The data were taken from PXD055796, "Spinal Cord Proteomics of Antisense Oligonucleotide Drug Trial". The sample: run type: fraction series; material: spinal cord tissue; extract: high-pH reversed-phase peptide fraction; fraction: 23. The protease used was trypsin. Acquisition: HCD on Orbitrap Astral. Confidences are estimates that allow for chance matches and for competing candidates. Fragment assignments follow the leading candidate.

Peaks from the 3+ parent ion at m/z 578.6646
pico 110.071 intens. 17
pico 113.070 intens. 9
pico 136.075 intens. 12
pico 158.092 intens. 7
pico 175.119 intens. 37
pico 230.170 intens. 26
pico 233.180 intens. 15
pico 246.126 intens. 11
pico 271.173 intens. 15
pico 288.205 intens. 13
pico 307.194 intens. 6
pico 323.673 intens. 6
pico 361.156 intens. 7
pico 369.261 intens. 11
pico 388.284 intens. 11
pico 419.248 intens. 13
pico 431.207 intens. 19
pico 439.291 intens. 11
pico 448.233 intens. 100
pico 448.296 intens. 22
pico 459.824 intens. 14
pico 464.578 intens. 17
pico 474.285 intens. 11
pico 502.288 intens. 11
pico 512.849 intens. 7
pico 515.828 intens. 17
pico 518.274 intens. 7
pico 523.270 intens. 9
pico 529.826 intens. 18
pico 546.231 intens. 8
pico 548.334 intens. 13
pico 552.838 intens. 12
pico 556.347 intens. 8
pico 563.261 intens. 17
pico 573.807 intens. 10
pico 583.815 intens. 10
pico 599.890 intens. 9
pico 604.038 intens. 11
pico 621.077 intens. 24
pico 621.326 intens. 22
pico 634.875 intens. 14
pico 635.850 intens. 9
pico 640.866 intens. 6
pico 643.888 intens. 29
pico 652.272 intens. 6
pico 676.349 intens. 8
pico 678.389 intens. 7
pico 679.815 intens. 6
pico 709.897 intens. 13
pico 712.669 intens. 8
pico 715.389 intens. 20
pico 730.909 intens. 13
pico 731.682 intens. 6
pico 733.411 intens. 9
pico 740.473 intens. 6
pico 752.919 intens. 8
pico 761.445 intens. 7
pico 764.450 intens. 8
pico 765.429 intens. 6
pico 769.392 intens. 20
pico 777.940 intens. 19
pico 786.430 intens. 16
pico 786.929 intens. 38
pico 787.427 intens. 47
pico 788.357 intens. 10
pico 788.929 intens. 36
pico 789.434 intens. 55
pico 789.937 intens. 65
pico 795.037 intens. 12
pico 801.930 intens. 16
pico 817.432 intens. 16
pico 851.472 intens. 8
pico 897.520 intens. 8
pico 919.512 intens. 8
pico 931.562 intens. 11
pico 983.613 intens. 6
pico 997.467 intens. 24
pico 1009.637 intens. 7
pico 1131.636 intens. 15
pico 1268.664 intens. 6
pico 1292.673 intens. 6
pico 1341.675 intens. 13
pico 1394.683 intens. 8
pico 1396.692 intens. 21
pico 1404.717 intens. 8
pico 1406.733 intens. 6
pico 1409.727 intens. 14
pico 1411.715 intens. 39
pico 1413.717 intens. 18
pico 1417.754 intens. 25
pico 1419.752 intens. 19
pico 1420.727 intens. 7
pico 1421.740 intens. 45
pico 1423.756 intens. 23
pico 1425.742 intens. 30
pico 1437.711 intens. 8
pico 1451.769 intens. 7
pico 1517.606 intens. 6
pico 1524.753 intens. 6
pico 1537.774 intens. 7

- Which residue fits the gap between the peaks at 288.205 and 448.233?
  The step is 160.028; cysteine (C) with carbamidomethylation has residue mass 160.031 and matches it.

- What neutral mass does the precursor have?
  That works out to 1732.972 Da: (m/z − 1.00728) × 3.

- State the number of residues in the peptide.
  Length: 9 residues.

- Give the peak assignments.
  y1 = 175.119, y2 = 288.205, y3 = 448.233, y4 = 563.261, y5 = 676.349, y8 = 997.467, b1++ = 369.261, b3++ = 448.296, b4++ = 529.826, b6++ = 643.888, y1-NH3 = 158.092, y2-NH3 = 271.173, y3-NH3 = 431.207, y4-NH3 = 546.231, b3-H2O++ = 439.291, b6-H2O++ = 634.875, b7-NH3++ = 715.389, imm Y = 136.075

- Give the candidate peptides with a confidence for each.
  [+304.2071]-K[+304.2071]ASYLDC[+57.0215]IR
Match probability: 99%

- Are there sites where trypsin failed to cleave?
  1 found, after K1.

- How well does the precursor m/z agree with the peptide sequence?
  Computed m/z 578.6670, giving -4.1 ppm error.